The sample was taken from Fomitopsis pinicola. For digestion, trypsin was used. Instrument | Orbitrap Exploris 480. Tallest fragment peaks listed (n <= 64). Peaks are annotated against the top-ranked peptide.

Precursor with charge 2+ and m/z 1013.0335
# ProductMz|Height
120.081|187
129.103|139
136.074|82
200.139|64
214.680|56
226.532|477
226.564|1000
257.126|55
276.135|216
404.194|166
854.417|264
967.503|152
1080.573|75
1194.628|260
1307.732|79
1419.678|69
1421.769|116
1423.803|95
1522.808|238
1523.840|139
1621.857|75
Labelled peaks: 854.417 -> y7, 967.503 -> y8 +I, 1080.573 -> y9 +L, 1194.628 -> y10 +N, 1307.732 -> y11 +I, 1421.769 -> y12 +N, 1522.808 -> y13 +T, 1621.857 -> y14 +V, 276.135 -> b2 +FQ, 404.194 -> b3 +Q, 257.126 -> int. QQ, 120.081 -> Imm-F
Peptide matches:
#1 FQQVTNINLIGTFLC(cam)TR	very strong
Modifications: carbamidomethylation on C15
Chemical formula: C90H145N25O26S
Precursor error: +0.6 ppm
Explained intensity: 47%
Observed mass: 2024.052 Da